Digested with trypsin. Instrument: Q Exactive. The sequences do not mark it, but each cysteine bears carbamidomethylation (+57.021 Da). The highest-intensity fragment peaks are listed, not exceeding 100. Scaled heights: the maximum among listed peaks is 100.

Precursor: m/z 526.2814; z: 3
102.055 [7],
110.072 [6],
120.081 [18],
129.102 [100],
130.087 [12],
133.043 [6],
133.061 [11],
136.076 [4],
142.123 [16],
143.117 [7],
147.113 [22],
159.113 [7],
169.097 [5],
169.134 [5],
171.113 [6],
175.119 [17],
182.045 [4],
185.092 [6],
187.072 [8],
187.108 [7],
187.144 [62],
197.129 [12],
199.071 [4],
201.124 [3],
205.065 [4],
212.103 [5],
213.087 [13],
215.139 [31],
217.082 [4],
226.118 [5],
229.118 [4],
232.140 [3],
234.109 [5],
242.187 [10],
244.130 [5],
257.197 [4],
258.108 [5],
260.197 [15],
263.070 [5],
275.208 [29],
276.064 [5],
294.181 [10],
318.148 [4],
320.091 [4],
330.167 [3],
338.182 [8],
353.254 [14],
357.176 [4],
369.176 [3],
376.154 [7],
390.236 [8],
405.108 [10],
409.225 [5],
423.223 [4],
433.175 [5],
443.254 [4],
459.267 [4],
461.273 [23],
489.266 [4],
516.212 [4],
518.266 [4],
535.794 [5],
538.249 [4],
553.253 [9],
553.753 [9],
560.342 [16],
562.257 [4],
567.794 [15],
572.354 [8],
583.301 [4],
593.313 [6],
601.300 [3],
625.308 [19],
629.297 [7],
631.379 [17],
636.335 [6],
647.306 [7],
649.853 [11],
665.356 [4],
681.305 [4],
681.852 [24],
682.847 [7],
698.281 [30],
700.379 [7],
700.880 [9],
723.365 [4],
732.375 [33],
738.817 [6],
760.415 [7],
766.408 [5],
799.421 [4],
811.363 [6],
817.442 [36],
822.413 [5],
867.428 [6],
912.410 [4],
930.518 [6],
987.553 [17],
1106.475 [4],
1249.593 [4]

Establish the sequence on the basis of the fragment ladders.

The precursor sits at m/z 526.2814 with charge 3+, so the neutral mass is 1575.822 Da.

From the C-terminus, the y series, with water plus one proton (19.018) as its origin:
y1 147.113: +128.095 = K
y2 275.208: +128.095 = K
y3 390.236: +115.028 = D
y4 461.273: +71.037 = A
y5 560.342: +99.069 = V
y6 631.379: +71.037 = A
y7 760.415: +129.036 = E
y8 817.442: +57.027 = G
y9 930.518: +113.076 = L/I
y10 987.553: +57.035 = G
Spacing between the final y ion and MH+: 589.28 = a gap (residues unknown)

b-ion series, N-terminus onward, starting at 1.007 (a proton):
b2 215.139: +214.132 = a gap that could be L/I + T
b4 443.254: +228.115 = a gap that could be D + L/I, or E + V
b6 647.306: +204.052 = a gap that could be G + M(+15.99)

Joining the ladders at b 443.254 and y 987.553: 147.03 = M(+15.99)

Combined: (214.132 Da)(228.115 Da)M(+15.99)GLGEAVADKK. These steps give only the mass of each gap. Read L as L or I.

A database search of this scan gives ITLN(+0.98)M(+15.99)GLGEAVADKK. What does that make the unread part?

Gap 214.132 -> IT (214.132)
Gap 228.115 -> LN(+0.98) (228.111)
Total: 1575.818 Da calculated, 1575.822 Da from the precursor.

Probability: 0.99
Marked peaks: y1-H2O+ 129.10 | a2+ 187.14 | y8+ 817.44 | y14++ 732.38 | b2+ 215.14 | y2+ 275.21 | y13++ 681.85 | y4+ 461.27 | y1+ 147.11 | y12++ 625.31 | y6+ 631.38 | y10+ 987.55 | y5+ 560.34 | y11++ 567.79 | b2-H2O+ 197.13 | y1-NH3+ 130.09 | y13-CH4SO++ 649.85 | y14-CH4SO++ isotope 700.88 | int(GE) 187.07 | y3+ 390.24 | int(GL-CO) 143.12 | b6+ 647.31 | y7+ 760.42 | y14-CH4SO++ 700.38 | b6-H2O+ 629.30 | imm. E 102.06 | int(LN(+0.98)M(+15.99)) 376.15 | y3-NH3++ 187.11 | y12-CH4SO++ 593.31 | int(GL) 171.11 | y9+ 930.52 | y11-CH4SO++ 535.79 | y8++ 409.23 | int(GEA) 258.11 | int(LN(+0.98)M(+15.99)G) 433.18 | int(DK) 244.13 | int(N(+0.98)M(+15.99)) 263.07 | int(N(+0.98)M(+15.99)G) 320.09 | int(GLGE) 357.18 | y14-H2O++ 723.37 | int(LN(+0.98)) 229.12 | b4+ 443.25 | int(M(+15.99)G) 205.07 | y2-H2O+ 257.20 | int(M(+15.99)GL) 318.15 | int(LN(+0.98)-CO) 201.12 | int(TLN(+0.98)) 330.17